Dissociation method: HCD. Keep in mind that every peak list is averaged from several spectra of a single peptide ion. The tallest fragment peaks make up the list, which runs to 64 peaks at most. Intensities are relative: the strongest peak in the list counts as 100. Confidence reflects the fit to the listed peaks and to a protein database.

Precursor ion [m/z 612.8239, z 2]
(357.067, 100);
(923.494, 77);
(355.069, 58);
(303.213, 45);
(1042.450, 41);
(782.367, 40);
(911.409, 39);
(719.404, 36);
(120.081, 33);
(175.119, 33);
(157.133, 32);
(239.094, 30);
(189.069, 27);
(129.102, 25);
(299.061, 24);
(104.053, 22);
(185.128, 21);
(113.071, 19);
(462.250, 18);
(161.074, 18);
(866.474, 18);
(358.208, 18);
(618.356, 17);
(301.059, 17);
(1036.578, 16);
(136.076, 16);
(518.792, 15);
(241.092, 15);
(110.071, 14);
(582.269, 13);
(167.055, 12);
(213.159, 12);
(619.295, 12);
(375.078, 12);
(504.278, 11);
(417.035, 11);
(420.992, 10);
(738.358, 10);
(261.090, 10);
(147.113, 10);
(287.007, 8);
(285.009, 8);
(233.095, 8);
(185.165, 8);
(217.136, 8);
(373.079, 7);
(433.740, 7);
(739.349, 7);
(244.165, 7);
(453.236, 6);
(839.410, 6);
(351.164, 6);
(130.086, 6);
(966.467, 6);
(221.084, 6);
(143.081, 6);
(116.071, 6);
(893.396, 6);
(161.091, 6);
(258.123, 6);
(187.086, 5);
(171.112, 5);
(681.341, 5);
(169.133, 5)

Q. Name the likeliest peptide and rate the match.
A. GMIGFTSLDKR (very high)

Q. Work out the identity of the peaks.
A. 104.053 [immonium M], 120.081 [immonium F], 161.074 [a2], 175.119 [y1], 189.069 [b2], 303.213 [y2], 433.740 [y7^2], 462.250 [y8^2], 518.792 [y9^2], 618.356 [y5], 719.404 [y6], 866.474 [y7], 923.494 [y8], 1036.578 [y9]

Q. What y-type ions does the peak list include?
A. y1, y2, y5, y6, y7, y8 and y9.